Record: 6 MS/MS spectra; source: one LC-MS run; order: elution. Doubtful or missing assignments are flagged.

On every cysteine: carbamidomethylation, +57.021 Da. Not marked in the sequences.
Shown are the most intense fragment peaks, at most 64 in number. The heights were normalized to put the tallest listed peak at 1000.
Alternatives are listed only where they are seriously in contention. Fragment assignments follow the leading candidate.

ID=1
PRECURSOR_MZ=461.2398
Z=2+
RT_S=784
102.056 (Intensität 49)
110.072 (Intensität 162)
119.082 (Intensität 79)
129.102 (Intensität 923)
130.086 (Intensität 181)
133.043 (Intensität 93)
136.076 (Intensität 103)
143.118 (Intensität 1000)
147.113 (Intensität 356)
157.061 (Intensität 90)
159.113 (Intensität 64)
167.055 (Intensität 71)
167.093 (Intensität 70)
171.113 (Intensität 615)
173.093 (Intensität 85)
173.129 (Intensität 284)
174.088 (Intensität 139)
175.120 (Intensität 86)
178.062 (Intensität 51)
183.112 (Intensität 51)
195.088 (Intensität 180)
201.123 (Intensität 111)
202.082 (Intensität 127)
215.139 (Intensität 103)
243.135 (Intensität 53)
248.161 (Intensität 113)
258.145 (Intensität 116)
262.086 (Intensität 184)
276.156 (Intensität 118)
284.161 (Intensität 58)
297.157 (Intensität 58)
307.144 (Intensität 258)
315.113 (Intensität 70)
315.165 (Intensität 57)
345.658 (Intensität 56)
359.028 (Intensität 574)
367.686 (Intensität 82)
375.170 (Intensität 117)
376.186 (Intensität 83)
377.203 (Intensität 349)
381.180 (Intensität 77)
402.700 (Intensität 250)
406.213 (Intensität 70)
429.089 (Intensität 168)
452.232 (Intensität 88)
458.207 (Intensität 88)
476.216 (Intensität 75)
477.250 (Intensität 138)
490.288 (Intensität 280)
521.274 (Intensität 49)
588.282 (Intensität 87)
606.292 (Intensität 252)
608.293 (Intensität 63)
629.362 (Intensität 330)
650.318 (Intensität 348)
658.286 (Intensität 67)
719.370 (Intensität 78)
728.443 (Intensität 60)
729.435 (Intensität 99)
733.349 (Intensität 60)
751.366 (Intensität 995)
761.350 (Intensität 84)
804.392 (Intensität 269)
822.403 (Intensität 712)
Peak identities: immonium E at 102.056 | y1-H2O at 129.102 | y1-NH3 at 130.086 | immonium C(cam) at 133.043 | a2 at 143.118 | y1 at 147.113 | b2 at 171.113 | internal AT at 173.093 | internal LT at 215.139 | y2-H2O at 258.145 | internal TC at 262.086 | y2 at 276.156 | internal TCL at 375.170 | y6^2 at 376.186 | y3 at 377.203 | y7-H2O^2 at 402.700 | parent-H2O^2 at 452.232 | internal TCLT at 476.216 | y4 at 490.288 | y5 at 650.318 | y6-H2O at 733.349 | y6 at 751.366 | y7-H2O at 804.392 | y7 at 822.403
Top hit: VATCLTEK (firm, 99%)
Monoisotopic mass: 920.4637 Da; Intensity explained: 61%; Bond coverage: 7 of 7; Source protein: EF-hand domain-containing family member B (EFHB, Q8N7U6)
Probably mixed in: NSIEAVCK, 2+, precursor 460.73. Ions: b2 at 202.082 | y2 at 307.144 | b3 at 315.165 | y3 at 406.213 | y4 at 477.250 | y5 at 606.292

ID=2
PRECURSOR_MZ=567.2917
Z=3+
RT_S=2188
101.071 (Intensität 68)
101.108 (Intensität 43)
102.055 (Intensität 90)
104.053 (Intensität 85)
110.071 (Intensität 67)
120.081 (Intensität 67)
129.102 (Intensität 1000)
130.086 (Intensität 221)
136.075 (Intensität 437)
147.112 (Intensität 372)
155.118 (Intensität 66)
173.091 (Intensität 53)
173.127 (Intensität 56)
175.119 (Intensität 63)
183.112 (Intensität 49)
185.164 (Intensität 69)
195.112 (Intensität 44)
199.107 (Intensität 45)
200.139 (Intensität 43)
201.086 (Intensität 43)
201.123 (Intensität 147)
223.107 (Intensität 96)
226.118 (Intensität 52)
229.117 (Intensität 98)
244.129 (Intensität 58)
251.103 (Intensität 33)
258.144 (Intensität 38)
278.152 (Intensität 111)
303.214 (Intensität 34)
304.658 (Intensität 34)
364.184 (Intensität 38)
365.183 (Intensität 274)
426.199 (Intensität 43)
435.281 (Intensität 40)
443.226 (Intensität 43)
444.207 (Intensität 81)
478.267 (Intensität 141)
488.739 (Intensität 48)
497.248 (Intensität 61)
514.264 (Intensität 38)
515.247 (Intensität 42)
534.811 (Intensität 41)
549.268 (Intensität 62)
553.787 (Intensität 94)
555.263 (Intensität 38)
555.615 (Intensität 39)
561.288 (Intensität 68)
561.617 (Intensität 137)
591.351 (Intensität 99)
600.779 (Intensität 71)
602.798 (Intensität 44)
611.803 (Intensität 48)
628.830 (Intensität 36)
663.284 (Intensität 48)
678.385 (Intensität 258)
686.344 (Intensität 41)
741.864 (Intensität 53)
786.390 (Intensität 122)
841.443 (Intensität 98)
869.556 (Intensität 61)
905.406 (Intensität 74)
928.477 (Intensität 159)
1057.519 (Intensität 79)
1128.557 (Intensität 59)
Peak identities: a1 at 101.108 | immonium E at 102.055 | immonium M at 104.053 | y1-H2O at 129.102 | y1-NH3 at 130.086 | immonium Y at 136.075 | y1 at 147.112 | internal AQ(+0.98)-CO at 173.091 | internal SL-CO at 173.127 | b2-NH3 at 183.112 | b2 at 200.139 | internal AQ(+0.98) at 201.086 | internal SL at 201.123 | internal SY-CO at 223.107 | internal DK at 244.129 | internal SY at 251.103 | y2 at 278.152 | internal YSL at 364.184 | y3 at 365.183 | b4-H2O at 426.199 | b4 at 444.207 | y4 at 478.267 | b10^2 at 555.263 | parent-H2O^3 at 561.288 | parent-NH3^3 at 561.617 | y5 at 591.351 | b11-H2O^2 at 602.798 | b11^2 at 611.803 | y11^2 at 628.830 | y6 at 678.385 | y12^2 at 686.344 | y13-H2O^2 at 741.864 | y14^2 at 786.390 | y7 at 841.443 | y8 at 928.477 | y9 at 1057.519 | y10 at 1128.557
Top hit: KAQ(+0.98)DKAESYSLISMK (firm, 99%)
Monoisotopic mass: 1698.8498 Da; Intensity explained: 76%; Bond coverage: 14 of 14; Source protein: A-kinase anchor protein 3 (AKAP3, O75969)

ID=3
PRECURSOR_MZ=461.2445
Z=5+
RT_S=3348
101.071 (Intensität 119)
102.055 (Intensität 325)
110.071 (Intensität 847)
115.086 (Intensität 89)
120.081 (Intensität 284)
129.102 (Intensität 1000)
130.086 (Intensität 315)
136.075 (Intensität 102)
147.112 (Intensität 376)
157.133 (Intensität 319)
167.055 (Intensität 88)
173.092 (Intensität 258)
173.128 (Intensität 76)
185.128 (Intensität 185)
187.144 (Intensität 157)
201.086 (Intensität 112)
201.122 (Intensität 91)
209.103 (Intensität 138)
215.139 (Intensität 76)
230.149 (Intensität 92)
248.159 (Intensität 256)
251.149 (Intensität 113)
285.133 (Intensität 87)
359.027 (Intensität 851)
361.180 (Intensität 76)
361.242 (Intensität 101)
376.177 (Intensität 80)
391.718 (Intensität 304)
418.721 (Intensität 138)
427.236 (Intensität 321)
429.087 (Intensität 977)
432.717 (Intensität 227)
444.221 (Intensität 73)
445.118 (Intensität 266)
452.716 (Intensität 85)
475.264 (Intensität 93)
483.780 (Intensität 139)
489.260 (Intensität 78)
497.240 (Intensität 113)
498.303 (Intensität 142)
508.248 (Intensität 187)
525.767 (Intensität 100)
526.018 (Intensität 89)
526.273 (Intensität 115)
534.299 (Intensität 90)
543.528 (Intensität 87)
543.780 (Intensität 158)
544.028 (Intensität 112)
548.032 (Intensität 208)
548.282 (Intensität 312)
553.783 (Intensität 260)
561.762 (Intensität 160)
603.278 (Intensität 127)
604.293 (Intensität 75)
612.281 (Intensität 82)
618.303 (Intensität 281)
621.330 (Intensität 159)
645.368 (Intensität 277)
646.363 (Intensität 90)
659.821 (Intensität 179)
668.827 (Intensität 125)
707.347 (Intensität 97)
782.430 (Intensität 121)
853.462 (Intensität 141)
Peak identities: immonium Q at 101.071 | immonium E at 102.055 | immonium H at 110.071 | immonium F at 120.081 | y1-H2O at 129.102 | y1-NH3 at 130.086 | y1 at 147.112 | a2 at 157.133 | internal AE-CO at 173.092 | b2 at 185.128 | internal TL-CO at 187.144 | internal AE at 201.086 | internal AH at 209.103 | internal TL at 215.139 | y2-H2O at 230.149 | y2 at 248.159 | internal HL at 251.149 | internal HF at 285.133 | y3 at 361.242 | y6^2 at 391.718 | y7-NH3^2 at 418.721 | y7^2 at 427.236 | b7^2 at 432.717 | y8-NH3^2 at 475.264 | y8^2 at 483.780 | b8^2 at 489.260 | y4 at 498.303 | y9^2 at 534.299 | b9^2 at 553.783 | b10^2 at 618.303 | y5 at 645.368 | b11-H2O^2 at 659.821 | b11^2 at 668.827 | y6 at 782.430 | y7 at 853.462
Top hit: LAEQ(+0.98)HRQIEETLAHFHLTK (tentative, 50%); or LAEQHRQ(+0.98)IEETLAHFHLTK (tentative, 50%)
The doubt is over which residue is modified.
Source protein: Hexokinase-1 (HK1, P19367)

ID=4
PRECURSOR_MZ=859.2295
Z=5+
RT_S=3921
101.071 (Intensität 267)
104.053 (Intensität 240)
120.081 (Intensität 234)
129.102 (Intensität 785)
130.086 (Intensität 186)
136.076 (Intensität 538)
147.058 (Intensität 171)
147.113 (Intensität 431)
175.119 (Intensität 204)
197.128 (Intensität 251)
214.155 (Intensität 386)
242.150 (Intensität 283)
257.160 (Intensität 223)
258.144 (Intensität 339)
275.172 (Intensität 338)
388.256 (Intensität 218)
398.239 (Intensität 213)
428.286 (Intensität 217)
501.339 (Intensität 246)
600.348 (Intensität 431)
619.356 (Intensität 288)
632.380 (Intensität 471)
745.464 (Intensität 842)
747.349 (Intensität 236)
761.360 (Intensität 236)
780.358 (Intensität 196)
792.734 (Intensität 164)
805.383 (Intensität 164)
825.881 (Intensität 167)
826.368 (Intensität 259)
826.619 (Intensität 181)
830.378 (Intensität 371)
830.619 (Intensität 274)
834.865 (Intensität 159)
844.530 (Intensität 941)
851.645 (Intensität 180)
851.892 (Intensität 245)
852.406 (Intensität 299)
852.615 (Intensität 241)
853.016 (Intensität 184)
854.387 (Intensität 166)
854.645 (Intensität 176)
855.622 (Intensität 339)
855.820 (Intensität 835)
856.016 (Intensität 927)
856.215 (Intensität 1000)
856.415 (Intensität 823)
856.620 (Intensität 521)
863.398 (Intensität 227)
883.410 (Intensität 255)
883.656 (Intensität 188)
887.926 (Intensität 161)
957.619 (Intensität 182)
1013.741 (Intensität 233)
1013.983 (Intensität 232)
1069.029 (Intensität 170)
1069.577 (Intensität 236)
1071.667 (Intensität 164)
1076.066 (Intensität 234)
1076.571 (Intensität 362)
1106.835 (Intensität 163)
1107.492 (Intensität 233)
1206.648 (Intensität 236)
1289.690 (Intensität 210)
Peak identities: a1 at 101.071 | immonium M at 104.053 | y1-H2O at 129.102 | y1-NH3 at 130.086 | y1 at 147.113 | a2 at 214.155 | b2 at 242.150 | y2-H2O at 257.160 | y2-NH3 at 258.144 | y2 at 275.172 | y3 at 388.256 | y4 at 501.339 | y5 at 632.380 | y6 at 745.464 | b21^3 at 805.383 | y7 at 844.530 | parent-H2O^5 at 855.622 | parent-NH3^5 at 855.820 | parent-NH3^5 13C at 856.016 | parent-NH3^5 13C2 at 856.215 | parent-NH3^5 13C3 at 856.415 | y8 at 957.619 | y9 at 1071.667
Top hit: QLESHRAPGPSTCQKENQHLDSQKMDMSNIVLMLIQK (good, 90%)
Monoisotopic mass: 4291.0970 Da; Intensity explained: 52%; Bond coverage: 11 of 36; Source protein: A-kinase anchor protein 4 (AKAP4, Q5JQC9)

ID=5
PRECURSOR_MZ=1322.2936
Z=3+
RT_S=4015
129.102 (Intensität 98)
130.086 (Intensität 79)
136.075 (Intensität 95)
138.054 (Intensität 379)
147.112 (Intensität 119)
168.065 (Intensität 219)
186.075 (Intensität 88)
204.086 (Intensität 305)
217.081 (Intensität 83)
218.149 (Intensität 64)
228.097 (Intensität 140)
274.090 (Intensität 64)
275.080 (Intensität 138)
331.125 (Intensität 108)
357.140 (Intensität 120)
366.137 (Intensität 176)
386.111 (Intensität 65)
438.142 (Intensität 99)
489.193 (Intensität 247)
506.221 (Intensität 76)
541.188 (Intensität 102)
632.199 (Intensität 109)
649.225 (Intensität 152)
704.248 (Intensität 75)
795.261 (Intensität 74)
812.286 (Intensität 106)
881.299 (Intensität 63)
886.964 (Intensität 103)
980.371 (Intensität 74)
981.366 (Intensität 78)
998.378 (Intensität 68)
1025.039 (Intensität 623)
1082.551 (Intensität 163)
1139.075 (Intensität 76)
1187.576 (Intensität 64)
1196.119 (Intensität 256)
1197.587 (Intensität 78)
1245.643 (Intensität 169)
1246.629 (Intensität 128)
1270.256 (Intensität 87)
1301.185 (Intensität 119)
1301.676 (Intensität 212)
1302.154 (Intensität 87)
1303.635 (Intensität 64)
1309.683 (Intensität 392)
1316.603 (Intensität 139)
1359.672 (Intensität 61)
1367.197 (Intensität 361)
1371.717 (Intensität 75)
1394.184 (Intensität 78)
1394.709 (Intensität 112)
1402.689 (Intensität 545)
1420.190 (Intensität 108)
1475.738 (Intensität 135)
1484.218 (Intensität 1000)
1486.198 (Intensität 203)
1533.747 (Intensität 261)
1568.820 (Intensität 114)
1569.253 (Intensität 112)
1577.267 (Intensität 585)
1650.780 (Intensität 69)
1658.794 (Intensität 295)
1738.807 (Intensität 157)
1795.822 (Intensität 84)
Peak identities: y1-H2O at 129.102 | y1-NH3 at 130.086 | immonium Y at 136.075 | y1 at 147.112 | internal SE at 217.081 | y2 at 218.149 | b3-H2O at 228.097 | internal NC at 275.080 | internal SEN at 331.125 | b4-H2O at 357.140 | internal NCY at 438.142 | b5 at 489.193 | internal NIDY at 506.221 | b6-NH3 at 632.199 | b6 at 649.225 | b7-NH3 at 795.261 | b7 at 812.286 | b8-H2O at 881.299 | y15^2 at 886.964 | b9-H2O at 980.371 | b9-NH3 at 981.366 | b9 at 998.378 | y17^2 at 1025.039 | y18^2 at 1082.551 | y19^2 at 1139.075 | y20^2 at 1196.119 | y21^2 at 1245.643 | y22-NH3^2 at 1301.185 | y22-NH3^2 13C at 1301.676 | y22^2 at 1309.683 | parent-NH3^3 at 1316.603 | y23^2 at 1367.197 | y12 at 1371.717 | y24-NH3^2 at 1394.184 | y24^2 at 1402.689 | y25-NH3^2 at 1475.738 | y25^2 at 1484.218 | y27^2 at 1577.267 | y28^2 at 1658.794 | y29^2 at 1738.807
Top hit: ASSENCYSVYADQVNIDYLMNRPQNLRLEMTAAK (good, 90%)
Monoisotopic mass: 3963.8554 Da; Intensity explained: 71%; Bond coverage: 16 of 33; Source protein: A-kinase anchor protein 4 (AKAP4, Q5JQC9)

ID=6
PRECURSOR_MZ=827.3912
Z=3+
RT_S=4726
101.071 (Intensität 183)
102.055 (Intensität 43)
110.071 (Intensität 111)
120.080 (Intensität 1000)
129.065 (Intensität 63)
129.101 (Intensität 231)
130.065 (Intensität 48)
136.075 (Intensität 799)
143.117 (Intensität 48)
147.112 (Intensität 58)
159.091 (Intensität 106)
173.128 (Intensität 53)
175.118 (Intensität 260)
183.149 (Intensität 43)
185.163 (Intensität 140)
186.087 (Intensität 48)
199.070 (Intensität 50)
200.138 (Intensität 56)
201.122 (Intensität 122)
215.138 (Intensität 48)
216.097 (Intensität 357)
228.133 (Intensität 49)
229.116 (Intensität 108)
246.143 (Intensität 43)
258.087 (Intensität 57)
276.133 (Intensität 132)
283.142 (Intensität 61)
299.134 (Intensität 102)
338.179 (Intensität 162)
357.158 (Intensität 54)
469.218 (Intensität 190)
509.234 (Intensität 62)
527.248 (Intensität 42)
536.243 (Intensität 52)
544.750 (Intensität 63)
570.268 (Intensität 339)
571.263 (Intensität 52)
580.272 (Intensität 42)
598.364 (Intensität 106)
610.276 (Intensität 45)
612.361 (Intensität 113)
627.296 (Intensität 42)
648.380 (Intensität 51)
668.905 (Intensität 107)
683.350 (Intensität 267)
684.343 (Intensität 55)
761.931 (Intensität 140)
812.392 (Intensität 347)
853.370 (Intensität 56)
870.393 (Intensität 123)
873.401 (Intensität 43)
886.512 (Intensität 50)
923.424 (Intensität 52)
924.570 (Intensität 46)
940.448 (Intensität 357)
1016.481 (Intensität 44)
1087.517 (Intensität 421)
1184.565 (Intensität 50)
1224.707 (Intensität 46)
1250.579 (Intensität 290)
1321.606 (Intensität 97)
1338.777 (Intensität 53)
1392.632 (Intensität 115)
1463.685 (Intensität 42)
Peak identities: immonium Q at 101.071 | immonium E at 102.055 | immonium F at 120.080 | immonium Y at 136.075 | y1 at 175.118 | b2-NH3 at 199.070 | internal NI-CO at 200.138 | internal LT at 215.138 | b2 at 216.097 | internal NI at 228.133 | internal FQ at 276.133 | internal NPS at 299.134 | y2 at 338.179 | y3 at 469.218 | y4 at 570.268 | b6-NH3 at 610.276 | b6 at 627.296 | y5 at 683.350 | y6 at 812.392 | b8-NH3 at 853.370 | b8 at 870.393 | y7-NH3 at 923.424 | y7 at 940.448 | y8 at 1087.517 | y9 at 1250.579 | y10 at 1321.606 | y11 at 1392.632 | y12 at 1463.685
Top hit: TNPSNINQ(+0.98)FAAAYFQELTMYR (speculative, 35%); or TNPSNIN(+0.98)QFAAAYFQELTMYR (speculative, 35%); or TNPSN(+0.98)INQFAAAYFQELTMYR (speculative, 30%)
The doubt is over which residue is modified.
Source protein: Calcium-binding tyrosine phosphorylation-regulated protein (CABYR, O75952)

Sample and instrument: The sample originates from Homo sapiens. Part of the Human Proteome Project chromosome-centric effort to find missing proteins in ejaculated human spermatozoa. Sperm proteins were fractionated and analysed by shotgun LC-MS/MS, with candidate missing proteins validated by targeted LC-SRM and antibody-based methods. Conditions of this sample: material: ejaculated spermatozoa. Protein digestion was performed with trypsin. Method used for fragmentation: HCD.